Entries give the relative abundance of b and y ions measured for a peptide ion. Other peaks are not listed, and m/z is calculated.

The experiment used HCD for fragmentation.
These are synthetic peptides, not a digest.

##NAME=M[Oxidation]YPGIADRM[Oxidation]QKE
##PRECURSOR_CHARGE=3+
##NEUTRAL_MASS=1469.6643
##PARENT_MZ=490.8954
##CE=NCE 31
Peak m/z,intensity,Ion
148.060,6,y1
276.155,5,y2
311.106,9,b2
354.179,2,y5^2
447.211,3,y7^2
503.753,3,y8^2
532.264,14,y9^2
580.790,100,y10^2
662.313,4,b11^2
707.350,2,y5
822.377,2,y6
893.415,4,y7
1063.520,2,y9
$$$$

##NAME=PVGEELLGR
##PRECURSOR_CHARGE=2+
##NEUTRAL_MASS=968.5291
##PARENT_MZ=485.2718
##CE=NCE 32
Peak m/z,intensity,Ion
175.119,5,y1
197.128,13,b2
232.140,3,y2
254.150,3,b3
345.224,4,y3
383.193,2,b4
458.309,8,y4
587.351,11,y5
716.394,5,y6
773.415,100,y7
872.484,39,y8
$$$$

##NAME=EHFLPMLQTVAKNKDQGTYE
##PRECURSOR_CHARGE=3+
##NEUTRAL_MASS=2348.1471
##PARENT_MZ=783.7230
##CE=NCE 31
Peak m/z,intensity,Ion
148.060,13,y1
267.109,100,b2
311.124,29,y2
312.661,2,b5^2
412.171,3,y3
414.177,86,b3
434.723,7,b7^2
469.193,4,y4
498.752,3,b8^2
527.261,32,b4
541.759,2,y9^2
549.276,4,b9^2
577.278,7,y10^2
597.251,6,y5
624.314,4,b5
677.336,3,y12^2
755.354,21,b6
797.907,7,y14^2
840.373,6,y7
863.427,4,y15^2
868.439,15,b7
876.959,3,b15^2
911.954,72,y16^2
954.416,16,y8
968.496,19,y17^2
969.499,11,b17^2
996.497,5,b8
1042.030,17,y18^2
1082.511,13,y9
1153.548,24,y10
1252.617,8,y11
1353.664,9,y12
$$$$

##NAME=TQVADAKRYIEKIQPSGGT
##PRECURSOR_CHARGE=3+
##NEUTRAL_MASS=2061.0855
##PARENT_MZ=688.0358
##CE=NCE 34
Peak m/z,intensity,Ion
120.066,9,y1
177.087,4,y2
230.114,100,b2
321.140,6,y4
329.182,11,b3
418.193,64,y5
515.246,2,b5
546.252,7,y6
702.386,3,b12^2
738.912,1,y13^2
758.928,2,b13^2
774.431,8,y14^2
787.431,3,y8
822.957,4,b14^2
831.944,6,y15^2
867.463,20,y16^2
871.483,1,b15^2
916.473,3,y9
916.997,29,y17^2
$$$$

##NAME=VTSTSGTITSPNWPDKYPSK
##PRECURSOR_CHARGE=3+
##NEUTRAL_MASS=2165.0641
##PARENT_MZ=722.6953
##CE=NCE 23
Peak m/z,intensity,Ion
201.123,41,b2
331.198,6,y3
389.203,3,b4
417.721,1,y7^2
476.235,3,b5
494.261,1,y4
616.309,6,y10^2
622.356,1,y5
659.825,6,y11^2
710.349,17,y12^2
766.891,13,y13^2
817.415,9,y14^2
834.436,7,y7
845.925,39,y15^2
889.441,38,y16^2
939.965,20,y17^2
983.481,100,y18^2
1034.005,23,y19^2
1231.611,3,y10
$$$$

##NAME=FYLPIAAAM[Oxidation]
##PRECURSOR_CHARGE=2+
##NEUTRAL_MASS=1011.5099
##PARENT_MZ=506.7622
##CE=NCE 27
Peak m/z,intensity,Ion
166.053,100,y1
237.090,66,y2
308.127,27,y3
311.139,97,b2
379.165,26,y4
492.249,2,y5
521.276,8,b4
589.301,71,y6
634.360,5,b5
702.385,28,y7
705.397,10,b6
776.434,10,b7
847.471,5,b8
$$$$